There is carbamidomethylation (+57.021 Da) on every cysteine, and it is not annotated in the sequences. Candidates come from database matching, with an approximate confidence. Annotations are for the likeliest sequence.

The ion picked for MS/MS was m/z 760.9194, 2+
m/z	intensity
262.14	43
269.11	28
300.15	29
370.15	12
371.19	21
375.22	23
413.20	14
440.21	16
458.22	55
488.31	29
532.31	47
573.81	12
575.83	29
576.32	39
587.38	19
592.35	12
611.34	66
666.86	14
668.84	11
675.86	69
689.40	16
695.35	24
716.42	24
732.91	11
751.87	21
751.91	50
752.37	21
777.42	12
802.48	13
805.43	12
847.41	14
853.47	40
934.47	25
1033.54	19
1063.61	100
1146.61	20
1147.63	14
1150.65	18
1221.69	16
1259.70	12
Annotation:
m/z 262.14: y2
m/z 375.22: y3
m/z 488.31: y4
m/z 587.38: y5
m/z 716.42: y6
m/z 853.47: y7
m/z 1063.61: y9
m/z 532.31: y9²⁺
m/z 1150.65: y10
m/z 575.83: y10²⁺
m/z 1221.69: y11
m/z 611.34: y11²⁺
m/z 675.86: y12²⁺
m/z 300.15: b3
m/z 371.19: b4
m/z 458.22: b5
m/z 805.43: b8
m/z 934.47: b9
m/z 1033.54: b10
m/z 1146.61: b11
m/z 573.81: b11²⁺
m/z 1259.70: b12
m/z 666.86: y12-H2O²⁺
m/z 440.21: b5-H2O
m/z 777.42: a8
m/z 751.91: precursor-H2O²⁺
m/z 689.40: internal PIHEVL
Shortlist:
1. GLEASPIHEVLIDK: 0.99
Modifications: none
Formula: C68H113N17O22
Precursor mass error: -0.2 ppm
Bonds covered: 10 of 13
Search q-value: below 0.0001
Precursor neutral mass: 1519.824 Da
Order not shown by the fragments: G1-L2, P6-I7, D13-K14

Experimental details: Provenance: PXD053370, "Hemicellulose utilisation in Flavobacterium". Species of origin: Flavobacterium sp. F52. Experimental condition: strain: DSM2064 (UW101); material: whole cells; medium: minimal A medium with xyloglucan. The protease used was trypsin. The spectra were recorded on Orbitrap Fusion.